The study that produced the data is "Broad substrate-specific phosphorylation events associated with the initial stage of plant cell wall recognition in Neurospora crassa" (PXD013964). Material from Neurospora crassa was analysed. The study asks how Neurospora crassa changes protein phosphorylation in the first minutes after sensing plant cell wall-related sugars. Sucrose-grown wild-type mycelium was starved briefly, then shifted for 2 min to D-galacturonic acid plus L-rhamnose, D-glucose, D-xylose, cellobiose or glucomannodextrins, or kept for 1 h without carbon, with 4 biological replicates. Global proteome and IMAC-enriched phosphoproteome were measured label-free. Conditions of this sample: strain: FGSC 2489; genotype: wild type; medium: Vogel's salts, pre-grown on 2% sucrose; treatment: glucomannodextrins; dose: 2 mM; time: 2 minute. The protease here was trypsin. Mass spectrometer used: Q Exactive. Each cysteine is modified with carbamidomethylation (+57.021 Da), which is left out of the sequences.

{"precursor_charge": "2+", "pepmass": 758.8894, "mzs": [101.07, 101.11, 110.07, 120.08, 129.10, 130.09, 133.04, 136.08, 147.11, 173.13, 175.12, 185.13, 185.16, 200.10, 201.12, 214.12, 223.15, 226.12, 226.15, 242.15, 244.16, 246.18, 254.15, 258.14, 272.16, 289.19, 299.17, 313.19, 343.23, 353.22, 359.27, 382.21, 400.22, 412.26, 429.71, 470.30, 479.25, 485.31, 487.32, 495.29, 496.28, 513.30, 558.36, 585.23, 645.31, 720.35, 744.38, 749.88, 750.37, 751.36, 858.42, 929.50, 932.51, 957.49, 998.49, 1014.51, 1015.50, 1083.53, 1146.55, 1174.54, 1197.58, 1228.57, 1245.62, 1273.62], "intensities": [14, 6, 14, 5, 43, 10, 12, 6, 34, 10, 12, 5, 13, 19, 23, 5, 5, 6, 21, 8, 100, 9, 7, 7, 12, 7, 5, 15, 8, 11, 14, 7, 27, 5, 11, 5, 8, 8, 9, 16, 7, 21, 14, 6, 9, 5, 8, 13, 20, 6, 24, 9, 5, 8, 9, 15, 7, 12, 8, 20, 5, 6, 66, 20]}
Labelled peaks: 147.11 y1+, 244.16 y2+, 343.23 y3+, 645.31 b6+, 744.38 b7+, 858.42 b8+, 429.71 b8++, 957.49 b9+, 479.25 b9++, 1014.51 b10+, 1174.54 b11+, 1273.62 b12+, 129.10 y1-H2O+, 130.09 y1-NH3+, 226.15 y2-H2O+, 929.50 a9+, 1146.55 a11+, 1245.62 a12+, 750.37 prec-NH3++, 313.19 int(VNV), 101.11 immonium K, 133.04 immonium C(cam)
Leading candidate: RLGGTCVNVGCVPK (prob. 99%)
Molecular formula: C62H109N21O19S2
Error: -0.5 ppm
Cleavages seen: 8 of 13
Protein: Glutathione reductase (gtr-1, Q873E8)
Residues: 41-54
Protein's organism: Neurospora crassa
Order taken from the database: R1-C6